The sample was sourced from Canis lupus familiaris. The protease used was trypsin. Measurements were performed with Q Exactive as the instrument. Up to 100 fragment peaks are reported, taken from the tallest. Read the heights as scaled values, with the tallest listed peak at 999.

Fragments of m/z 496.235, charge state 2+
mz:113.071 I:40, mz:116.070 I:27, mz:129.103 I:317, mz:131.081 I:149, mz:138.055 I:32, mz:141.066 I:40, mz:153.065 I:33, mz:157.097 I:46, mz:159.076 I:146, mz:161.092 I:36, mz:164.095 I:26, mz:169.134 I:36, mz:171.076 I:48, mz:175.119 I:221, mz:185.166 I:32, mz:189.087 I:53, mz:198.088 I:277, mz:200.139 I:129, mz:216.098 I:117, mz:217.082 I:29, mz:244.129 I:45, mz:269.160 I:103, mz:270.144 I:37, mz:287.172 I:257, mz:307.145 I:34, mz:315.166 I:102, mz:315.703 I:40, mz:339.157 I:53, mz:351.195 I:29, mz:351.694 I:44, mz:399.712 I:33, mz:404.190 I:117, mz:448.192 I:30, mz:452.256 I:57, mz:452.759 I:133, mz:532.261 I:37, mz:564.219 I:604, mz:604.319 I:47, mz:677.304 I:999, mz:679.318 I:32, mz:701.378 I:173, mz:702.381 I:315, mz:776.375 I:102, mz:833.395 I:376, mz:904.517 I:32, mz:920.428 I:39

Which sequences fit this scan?
ASGVLC[Carbamidomethyl]NDR (0.99)

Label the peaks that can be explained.
ion	m/z
int. GV-CO	129.103
a2	131.081
b2-H2O	141.066
int. GV	157.097
b2	159.076
y1	175.119
b3-H2O	198.088
b3	216.098
int. SGV	244.129
a4	287.172
b4	315.166
y5^2+	339.157
y3	404.190
y4	564.219
y5	677.304
y6	776.375
y7	833.395
y8	920.428

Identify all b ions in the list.
b2, b3 and b4.

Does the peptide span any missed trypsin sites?
No, none.

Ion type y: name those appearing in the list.
y1, y3, y4, y5, y6, y7 and y8.